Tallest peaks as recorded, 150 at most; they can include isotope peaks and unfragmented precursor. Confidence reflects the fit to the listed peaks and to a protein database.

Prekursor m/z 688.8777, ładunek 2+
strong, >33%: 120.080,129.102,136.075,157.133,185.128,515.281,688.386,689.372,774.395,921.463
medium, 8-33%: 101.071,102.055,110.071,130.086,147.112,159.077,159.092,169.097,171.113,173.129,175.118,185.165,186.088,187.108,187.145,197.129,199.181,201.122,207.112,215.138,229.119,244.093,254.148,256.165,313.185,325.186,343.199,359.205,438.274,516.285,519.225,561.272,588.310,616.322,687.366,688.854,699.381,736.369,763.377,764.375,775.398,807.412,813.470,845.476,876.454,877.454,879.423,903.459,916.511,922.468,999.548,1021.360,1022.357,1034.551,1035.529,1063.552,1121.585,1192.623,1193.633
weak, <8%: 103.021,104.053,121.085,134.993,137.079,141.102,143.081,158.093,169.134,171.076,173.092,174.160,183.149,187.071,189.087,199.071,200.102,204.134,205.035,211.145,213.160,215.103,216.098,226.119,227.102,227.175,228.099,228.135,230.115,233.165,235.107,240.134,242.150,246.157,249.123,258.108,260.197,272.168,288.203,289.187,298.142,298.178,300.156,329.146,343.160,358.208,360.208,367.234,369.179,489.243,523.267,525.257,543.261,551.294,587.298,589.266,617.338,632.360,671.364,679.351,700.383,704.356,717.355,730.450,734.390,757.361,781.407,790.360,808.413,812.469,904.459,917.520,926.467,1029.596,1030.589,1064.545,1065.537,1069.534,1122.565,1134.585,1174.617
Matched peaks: 102.055 = imm. E, 120.080 = imm. F, 121.085 = imm. F isotope, 129.102 = y1-H2O, 130.086 = y1-NH3, 143.081 = int AA, 147.112 = y1, 157.133 = a2, 159.077 = int AS, 173.092 = int AT, 185.128 = b2, 201.122 = y2-NH3, 207.112 = int FS-CO, 227.102 = int PE, 235.107 = int FS, 256.165 = b3, 289.187 = y3, 298.142 = int PEA, 325.186 = b4-H2O, 343.199 = b4, 369.179 = int PEAA, 438.274 = b5-H2O, 515.281 = y5, 516.285 = y5 isotope, 588.310 = y12-NH3++, 616.322 = y6, 757.361 = y8-NH3, 774.395 = y8, 775.398 = y8 isotope, 903.459 = y9-H2O, 904.459 = y9-H2O isotope, 921.463 = y9, 922.468 = y9 isotope, 1034.551 = y10, 1121.585 = y11, 1174.617 = y12-H2O, 1192.623 = y12, 1193.633 = y12 isotope
Matches:
- AIASLFSATPEAAK, probability 99%
Modified residues: none; Elemental formula: C62H101N15O20; Calculated mass: 1375.7347 Da; Precursor mass error: +4.4 ppm; Backbone bonds with an ion: 9 of 13; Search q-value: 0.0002; Source protein: Ribonuclease E (rne, Q9KQG8); Position in protein: 572-585; Neutral mass: 1375.741 Da; Residues whose order the peaks leave open: A1-I2, S7-A8, P10-E11

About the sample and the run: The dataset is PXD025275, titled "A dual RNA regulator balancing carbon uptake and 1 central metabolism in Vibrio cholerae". Sampled organism(s): Vibrio cholerae O1 biovar El Tor str. N16961. Co-immunoprecipitation proteomics to identify proteins binding the small protein VcdP in Vibrio cholerae. Wild-type cells carrying an empty vector control or a SPA-tagged VcdP over-expression plasmid were pulled down with anti-FLAG antibody, in three replicates each. Conditions of this sample: material: cell lysate immunoprecipitate; genotype: wild type with SPA-tagged vcdP over-expression plasmid; treatment: anti-FLAG pull-down; medium: LB; time: mid-log phase. Proteolysis: trypsin. MS/MS on Q Exactive Plus, fragmentation by HCD.